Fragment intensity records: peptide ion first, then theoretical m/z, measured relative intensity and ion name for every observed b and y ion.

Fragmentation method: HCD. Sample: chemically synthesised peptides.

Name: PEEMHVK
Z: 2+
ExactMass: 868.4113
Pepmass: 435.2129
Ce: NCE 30
mz 147.113 abund 36 "y(1)"
mz 227.103 abund 33 "b(2)"
mz 246.181 abund 23 "y(2)"
mz 312.626 abund 24 "b(5)++"
mz 356.145 abund 13 "b(3)"
mz 362.160 abund 4 "b(6)++"
mz 383.240 abund 17 "y(3)"
mz 487.186 abund 14 "b(4)"
mz 514.281 abund 19 "y(4)"
mz 624.245 abund 50 "b(5)"
mz 643.323 abund 58 "y(5)"
mz 723.313 abund 17 "b(6)"
mz 772.366 abund 100 "y(6)"

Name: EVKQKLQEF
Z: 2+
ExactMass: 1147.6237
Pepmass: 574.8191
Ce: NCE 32
mz 166.086 abund 57 "y(1)"
mz 229.118 abund 15 "b(2)"
mz 295.129 abund 17 "y(2)"
mz 357.213 abund 5 "b(3)"
mz 363.729 abund 2 "b(6)++"
mz 423.187 abund 15 "y(3)"
mz 427.758 abund 8 "b(7)++"
mz 460.764 abund 100 "y(7)++"
mz 485.272 abund 15 "b(4)"
mz 492.280 abund 31 "b(8)++"
mz 510.298 abund 33 "y(8)++"
mz 536.271 abund 7 "y(4)"
mz 613.367 abund 4 "b(5)"
mz 664.366 abund 40 "y(5)"
mz 726.451 abund 13 "b(6)"
mz 792.425 abund 49 "y(6)"
mz 854.509 abund 17 "b(7)"
mz 920.520 abund 71 "y(7)"
mz 983.552 abund 7 "b(8)"
mz 1019.588 abund 2 "y(8)"

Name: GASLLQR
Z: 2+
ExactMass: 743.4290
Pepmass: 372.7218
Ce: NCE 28
mz 129.066 abund 22 "b(2)"
mz 175.119 abund 14 "y(1)"
mz 216.098 abund 13 "b(3)"
mz 265.176 abund 3 "y(4)++"
mz 303.178 abund 27 "y(2)"
mz 308.692 abund 3 "y(5)++"
mz 329.182 abund 2 "b(4)"
mz 344.211 abund 1 "y(6)++"
mz 416.262 abund 100 "y(3)"
mz 442.266 abund 1 "b(5)"
mz 529.346 abund 32 "y(4)"
mz 616.378 abund 80 "y(5)"

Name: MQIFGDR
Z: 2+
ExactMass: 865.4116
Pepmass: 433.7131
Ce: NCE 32
mz 175.119 abund 32 "y(1)"
mz 247.622 abund 5 "y(4)++"
mz 260.106 abund 48 "b(2)"
mz 290.146 abund 2 "y(2)"
mz 304.164 abund 1 "y(5)++"
mz 347.167 abund 20 "y(3)"
mz 373.190 abund 3 "b(3)"
mz 494.236 abund 64 "y(4)"
mz 607.320 abund 100 "y(5)"
mz 735.378 abund 19 "y(6)"